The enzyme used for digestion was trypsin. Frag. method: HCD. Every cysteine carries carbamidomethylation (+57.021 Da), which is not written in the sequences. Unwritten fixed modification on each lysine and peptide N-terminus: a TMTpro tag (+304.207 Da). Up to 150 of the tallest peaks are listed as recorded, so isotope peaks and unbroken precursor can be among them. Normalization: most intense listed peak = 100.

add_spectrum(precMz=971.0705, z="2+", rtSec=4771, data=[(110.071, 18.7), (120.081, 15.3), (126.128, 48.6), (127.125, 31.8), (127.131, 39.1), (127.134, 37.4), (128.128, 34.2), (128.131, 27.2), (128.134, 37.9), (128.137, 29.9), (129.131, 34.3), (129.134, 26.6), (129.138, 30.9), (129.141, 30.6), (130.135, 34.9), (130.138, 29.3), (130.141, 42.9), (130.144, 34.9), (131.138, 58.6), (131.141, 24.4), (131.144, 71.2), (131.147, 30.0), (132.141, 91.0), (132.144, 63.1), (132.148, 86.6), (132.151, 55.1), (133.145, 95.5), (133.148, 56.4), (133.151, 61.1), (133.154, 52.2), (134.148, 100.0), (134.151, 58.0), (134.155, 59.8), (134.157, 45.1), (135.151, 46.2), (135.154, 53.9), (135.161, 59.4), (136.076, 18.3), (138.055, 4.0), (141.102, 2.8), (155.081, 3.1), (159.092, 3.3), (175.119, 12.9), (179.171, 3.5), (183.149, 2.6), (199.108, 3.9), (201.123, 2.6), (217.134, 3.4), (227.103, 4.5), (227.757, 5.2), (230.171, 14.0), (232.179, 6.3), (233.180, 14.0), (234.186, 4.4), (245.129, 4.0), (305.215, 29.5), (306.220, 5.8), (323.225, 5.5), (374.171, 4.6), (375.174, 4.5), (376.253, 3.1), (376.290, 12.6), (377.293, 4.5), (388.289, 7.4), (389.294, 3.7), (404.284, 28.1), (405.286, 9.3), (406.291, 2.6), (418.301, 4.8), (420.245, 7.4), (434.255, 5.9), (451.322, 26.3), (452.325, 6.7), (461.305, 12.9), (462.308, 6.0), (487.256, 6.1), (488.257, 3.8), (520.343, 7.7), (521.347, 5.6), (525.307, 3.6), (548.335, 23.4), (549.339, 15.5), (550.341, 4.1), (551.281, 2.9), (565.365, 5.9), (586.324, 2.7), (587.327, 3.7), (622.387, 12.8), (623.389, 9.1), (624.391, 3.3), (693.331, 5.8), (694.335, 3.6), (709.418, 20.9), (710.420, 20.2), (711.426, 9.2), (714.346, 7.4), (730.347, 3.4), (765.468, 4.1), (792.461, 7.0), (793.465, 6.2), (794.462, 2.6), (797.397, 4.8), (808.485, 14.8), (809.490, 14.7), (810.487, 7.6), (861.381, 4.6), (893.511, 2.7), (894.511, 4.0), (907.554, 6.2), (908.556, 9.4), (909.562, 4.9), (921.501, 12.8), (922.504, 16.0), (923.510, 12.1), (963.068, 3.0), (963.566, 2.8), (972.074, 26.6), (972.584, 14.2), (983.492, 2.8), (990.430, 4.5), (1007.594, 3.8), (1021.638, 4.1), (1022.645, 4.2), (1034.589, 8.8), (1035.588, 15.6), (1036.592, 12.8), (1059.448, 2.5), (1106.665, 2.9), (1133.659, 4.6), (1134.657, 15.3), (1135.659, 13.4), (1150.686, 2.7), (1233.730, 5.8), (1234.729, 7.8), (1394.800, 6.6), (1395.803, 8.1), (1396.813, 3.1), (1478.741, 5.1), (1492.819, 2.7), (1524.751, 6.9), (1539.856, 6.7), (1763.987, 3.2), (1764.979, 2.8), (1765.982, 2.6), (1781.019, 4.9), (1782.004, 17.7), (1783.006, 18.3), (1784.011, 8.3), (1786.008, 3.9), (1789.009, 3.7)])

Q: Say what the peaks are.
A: 120.081 Imm-F, 126.128 reporter, 127.125 reporter, 127.131 reporter, 127.134 reporter, 128.128 reporter, 128.131 reporter, 128.134 reporter, 128.137 reporter, 129.131 reporter, 129.134 reporter, 129.138 reporter, 129.141 reporter, 130.135 reporter, 130.138 reporter, 130.141 reporter, 130.144 reporter, 131.138 reporter, 131.141 reporter, 131.144 reporter, 131.147 reporter, 132.141 reporter, 132.144 reporter, 132.148 reporter, 132.151 reporter, 133.145 reporter, 133.148 reporter, 133.151 reporter, 133.154 reporter, 134.148 reporter, 134.151 reporter, 134.155 reporter, 134.157 reporter, 135.151 reporter, 135.154 reporter, 135.161 reporter, 305.215 tag ion, 306.220 tag ion 13C, 374.171 int PFE, 376.290 a1, 377.293 a1 13C, 404.284 b1, 405.286 b1 13C, 406.291 b1 13C2, 451.322 y1, 452.325 y1 13C, 461.305 b2, 462.308 b2 13C, 487.256 int PFEL, 488.257 int PFEL 13C, 520.343 a3, 548.335 b3, 549.339 b3 13C, 550.341 b3 13C2, 565.365 y2, 586.324 int PFELV, 622.387 y3, 623.389 y3 13C, 624.391 y3 13C2, 709.418 y4, 792.461 b5, 793.465 b5 13C, 794.462 b5 13C2, 808.485 y5, 809.490 y5 13C, 810.487 y5 13C2, 893.511 a6, 907.554 y6, 921.501 b6, 1034.589 b7, 1133.659 b8

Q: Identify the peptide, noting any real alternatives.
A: VGSPFELVVSGNK 0.99

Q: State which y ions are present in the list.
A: y1, y2, y3, y4, y5 and y6.